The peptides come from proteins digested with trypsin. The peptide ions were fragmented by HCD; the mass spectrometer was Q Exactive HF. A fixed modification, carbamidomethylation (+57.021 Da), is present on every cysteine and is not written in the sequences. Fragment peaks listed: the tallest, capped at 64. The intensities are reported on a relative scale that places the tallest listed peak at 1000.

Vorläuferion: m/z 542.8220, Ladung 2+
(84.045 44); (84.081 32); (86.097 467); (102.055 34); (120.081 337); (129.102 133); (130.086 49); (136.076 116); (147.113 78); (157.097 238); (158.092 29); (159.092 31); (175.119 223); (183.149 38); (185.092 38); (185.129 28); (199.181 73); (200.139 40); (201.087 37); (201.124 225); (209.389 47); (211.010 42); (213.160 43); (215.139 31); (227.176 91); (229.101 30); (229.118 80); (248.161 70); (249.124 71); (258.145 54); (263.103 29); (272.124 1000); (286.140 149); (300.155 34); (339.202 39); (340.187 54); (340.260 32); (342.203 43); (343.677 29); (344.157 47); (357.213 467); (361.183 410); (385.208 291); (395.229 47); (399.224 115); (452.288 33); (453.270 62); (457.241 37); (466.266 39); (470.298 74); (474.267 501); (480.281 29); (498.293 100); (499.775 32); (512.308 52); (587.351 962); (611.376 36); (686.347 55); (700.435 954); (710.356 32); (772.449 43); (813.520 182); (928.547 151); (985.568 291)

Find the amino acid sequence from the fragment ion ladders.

The precursor, m/z 542.8220 with charge state 2+, has neutral mass 1083.629 Da.

Starting from water plus a proton (19.018), the y series reads from the C-terminus:
y1 175.119: +156.101 = R
y 361.183: +186.064 = a mass that would fit W, or A + D, or E + G
y 474.267: +113.084 = L/I
y 587.351: +113.084 = L/I
y 700.435: +113.084 = L/I
y 813.520: +113.085 = L/I
y 928.547: +115.027 = D
y 985.568: +57.021 = G
MH+ - last y ion: 99.07 = V

In the b series, reading runs from the N-terminus and begins at a proton (1.007):
b 157.097: +156.090 = a mass that would fit R, or G + V
b 272.124: +115.027 = D
b 385.208: +113.084 = L/I
b 498.293: +113.085 = L/I
b 611.376: +113.083 = L/I

From these steps alone: VGDLLLL<gap 186.064>R. L is written for L/I.

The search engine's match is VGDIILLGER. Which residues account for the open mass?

- GE: calculated 186.064, observed 186.064
The peptide's calculated mass is 1083.629 Da.

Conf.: 0.99
Interpreted peaks: 175.119 y1; 361.183 y3; 474.267 y4; 587.351 y5; 700.435 y6; 813.520 y7; 928.547 y8; 985.568 y9; 157.097 b2; 272.124 b3; 385.208 b4; 498.293 b5; 611.376 b6; 158.092 y1-NH3; 344.157 y3-NH3; 457.241 y4-NH3; 480.281 b5-H2O; 129.102 a2; 357.213 a4; 470.298 a5; 199.181 int. II-CO; 201.124 int. DI-CO; 227.176 int. II; 229.118 int. DI; 286.140 int. GDI; 300.155 int. LGE; 340.260 int. IIL; 342.203 int. DII; 399.224 int. GDII; 84.045 imm(E-H2O); 86.097 imm(L/I); 102.055 imm(E)